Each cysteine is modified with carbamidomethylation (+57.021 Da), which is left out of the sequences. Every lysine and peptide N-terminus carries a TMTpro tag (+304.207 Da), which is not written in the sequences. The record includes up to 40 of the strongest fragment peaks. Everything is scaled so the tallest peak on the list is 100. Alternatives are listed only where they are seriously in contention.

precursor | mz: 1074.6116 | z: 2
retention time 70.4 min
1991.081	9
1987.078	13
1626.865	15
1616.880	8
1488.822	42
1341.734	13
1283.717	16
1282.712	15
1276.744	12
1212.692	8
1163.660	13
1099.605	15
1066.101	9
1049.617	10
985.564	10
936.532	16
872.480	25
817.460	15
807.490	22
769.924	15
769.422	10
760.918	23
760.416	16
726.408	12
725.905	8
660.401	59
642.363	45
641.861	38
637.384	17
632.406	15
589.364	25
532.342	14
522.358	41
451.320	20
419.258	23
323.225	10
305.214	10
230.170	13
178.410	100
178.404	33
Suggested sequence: NLGAPDINIEGLDAK, 0.99
PTMs: only the fixed ones; Chemical formula: C82[13C]14H160N20[15N]4O30; Monoisotopic mass: 2147.2083 Da; Intensity explained: 53%; Bonds covered: 12 of 14; Neutral mass: 2147.209 Da; Specificity: one end was not made by the enzyme; Stretches of unproven order: P5-D6, G11-L12
Annotation: whole tag (305.214) | b1 (419.258) | y1 (451.320) | y2 (522.358) | b2 (532.342) | b3 (589.364) | a4 (632.406) | y3 (637.384) | b4 (660.401) | y5 (807.490) | b6 (872.480) | y6 (936.532) | b7 (985.564) | y7 (1049.617) | p-NH3(2+) (1066.101) | b8 (1099.605) | y8 (1163.660) | b9 (1212.692) | y9 (1276.744) | b10 (1341.734) | y11 (1488.822) | y13 (1616.880) | b13 (1626.865)

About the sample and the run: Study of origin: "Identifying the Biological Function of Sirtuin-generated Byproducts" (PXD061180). Sample: Homo sapiens. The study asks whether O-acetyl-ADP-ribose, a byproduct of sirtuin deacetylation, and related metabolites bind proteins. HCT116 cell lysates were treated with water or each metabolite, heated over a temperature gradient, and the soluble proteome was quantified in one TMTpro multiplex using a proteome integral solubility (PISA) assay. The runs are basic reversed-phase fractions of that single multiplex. Recorded for this sample: strain: HCT116; material: cell lysate; extract: soluble fraction after 48-58 °C heat gradient; multiplexed treatments: water control, O-acetyl-ADP-ribose, ADP-ribose, nicotinamide, NAD, AMP (1 mM each). The proteins were cleaved with trypsin. Acquired on Orbitrap Fusion Lumos with HCD.